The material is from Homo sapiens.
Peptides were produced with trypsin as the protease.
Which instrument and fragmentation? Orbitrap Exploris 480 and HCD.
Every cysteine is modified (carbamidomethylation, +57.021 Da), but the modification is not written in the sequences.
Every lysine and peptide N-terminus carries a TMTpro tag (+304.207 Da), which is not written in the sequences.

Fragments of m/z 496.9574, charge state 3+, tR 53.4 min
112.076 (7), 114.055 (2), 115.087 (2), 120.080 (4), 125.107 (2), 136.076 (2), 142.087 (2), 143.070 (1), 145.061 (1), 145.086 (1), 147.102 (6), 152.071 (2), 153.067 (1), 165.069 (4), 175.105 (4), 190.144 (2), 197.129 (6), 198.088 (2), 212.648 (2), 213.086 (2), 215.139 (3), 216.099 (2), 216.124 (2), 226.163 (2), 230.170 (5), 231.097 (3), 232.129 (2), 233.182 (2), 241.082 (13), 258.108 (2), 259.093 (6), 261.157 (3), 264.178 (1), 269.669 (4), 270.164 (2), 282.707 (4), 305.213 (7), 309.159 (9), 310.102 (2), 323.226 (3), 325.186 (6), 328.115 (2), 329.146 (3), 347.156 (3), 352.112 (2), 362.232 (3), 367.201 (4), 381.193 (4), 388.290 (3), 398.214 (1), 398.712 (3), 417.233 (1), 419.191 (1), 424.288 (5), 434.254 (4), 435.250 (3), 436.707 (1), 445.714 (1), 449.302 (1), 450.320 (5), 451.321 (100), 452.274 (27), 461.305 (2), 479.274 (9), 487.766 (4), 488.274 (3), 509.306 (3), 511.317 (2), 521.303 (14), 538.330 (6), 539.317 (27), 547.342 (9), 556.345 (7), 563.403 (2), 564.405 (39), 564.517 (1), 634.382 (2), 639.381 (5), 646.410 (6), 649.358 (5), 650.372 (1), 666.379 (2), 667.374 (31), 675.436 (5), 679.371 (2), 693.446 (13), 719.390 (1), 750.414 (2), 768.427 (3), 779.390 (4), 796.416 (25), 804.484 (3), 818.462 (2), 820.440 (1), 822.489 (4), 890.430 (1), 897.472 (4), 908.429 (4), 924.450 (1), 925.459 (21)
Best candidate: FSQEEIK
Certainty: fairly confident, 95%
Chemical formula: C55[13C]14H111N11[15N]4O20
Share of listed intensity explained: 60%
Ions assigned:
451.32 → y1+ +K
226.16 → y1++
564.41 → y2+ +I
282.71 → y2++
693.45 → y3+ +E
822.49 → y4+ +E
539.32 → b2+ +FS
667.37 → b3+ +Q
796.42 → b4+ +E
925.46 → b5+ +E
675.44 → y3-H2O+
804.48 → y4-H2O+
521.30 → b2-H2O+
649.36 → b3-H2O+
779.39 → b4-NH3+
908.43 → b5-NH3+
424.29 → a1+
511.32 → a2+
639.38 → a3+
768.43 → a4+
897.47 → a5+
198.09 → internal SQ-H2O
216.10 → internal SQ
231.10 → internal EE-CO
241.08 → internal EE-H2O
258.11 → internal QE
259.09 → internal EE
120.08 → immonium F
305.21 → intact tag
650.37 → b3-H2O+ iso1